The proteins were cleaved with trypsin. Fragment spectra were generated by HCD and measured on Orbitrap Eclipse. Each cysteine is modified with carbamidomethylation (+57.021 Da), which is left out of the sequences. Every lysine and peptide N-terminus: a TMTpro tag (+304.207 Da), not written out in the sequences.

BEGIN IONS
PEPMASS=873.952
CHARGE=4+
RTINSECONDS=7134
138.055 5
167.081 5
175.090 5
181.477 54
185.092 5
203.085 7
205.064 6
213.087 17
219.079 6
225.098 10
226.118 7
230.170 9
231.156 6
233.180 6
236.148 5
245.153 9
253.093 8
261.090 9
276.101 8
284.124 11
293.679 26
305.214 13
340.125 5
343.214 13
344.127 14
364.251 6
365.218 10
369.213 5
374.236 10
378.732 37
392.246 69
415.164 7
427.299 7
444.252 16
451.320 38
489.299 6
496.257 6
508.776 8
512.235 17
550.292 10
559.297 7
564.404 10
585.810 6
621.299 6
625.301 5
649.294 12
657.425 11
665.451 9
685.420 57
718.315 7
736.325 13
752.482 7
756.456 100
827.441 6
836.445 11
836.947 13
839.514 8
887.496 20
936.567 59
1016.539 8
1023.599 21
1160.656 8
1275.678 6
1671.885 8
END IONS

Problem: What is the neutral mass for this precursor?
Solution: Mass (neutral) 3491.779 Da, computed as (m/z − 1.00728) × 4.

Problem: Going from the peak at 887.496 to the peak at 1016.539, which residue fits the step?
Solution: gap=129.043; residue=glutamate (E); residue mass=129.043

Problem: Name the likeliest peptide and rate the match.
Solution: SPPVAMETASTGM(+15.99)AAVPDALDHSPSSTLK [99%]

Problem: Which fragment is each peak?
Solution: 167.081 -> int(SP-H2O), 175.090 -> int(AM-CO), 185.092 -> int(SP), 203.085 -> int(AM), 205.064 -> int(GM(+15.99)), 213.087 -> int(PD), 219.079 -> int(M(+15.99)A), 225.098 -> int(HS), 253.093 -> int(DH), 261.090 -> int(ME), 276.101 -> int(GM(+15.99)A), 284.124 -> int(PDA), 305.214 -> whole tag, 340.125 -> int(DHS), 364.251 -> a1+, 365.218 -> int(PPVA), 392.246 -> b1+, 451.320 -> y1+, 489.299 -> b2+, 496.257 -> int(PPVAM), 512.235 -> int(PDALD), 564.404 -> y2+, 625.301 -> int(PPVAME), 649.294 -> int(PDALDH), 657.425 -> a4+, 665.451 -> y3+, 685.420 -> b4+, 752.482 -> y4+, 756.456 -> b5+, 827.441 -> y13-H2O++, 836.445 -> y13++, 836.947 -> y13++ M+1, 839.514 -> y5+, 887.496 -> b6+, 936.567 -> y6+, 1016.539 -> b7+, 1023.599 -> y7+, 1160.656 -> y8+, 1671.885 -> y13+

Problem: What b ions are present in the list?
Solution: b1, b2, b4, b5, b6 and b7.

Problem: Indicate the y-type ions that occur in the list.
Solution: y1, y2, y3, y4, y5, y6, y7, y8 and y13.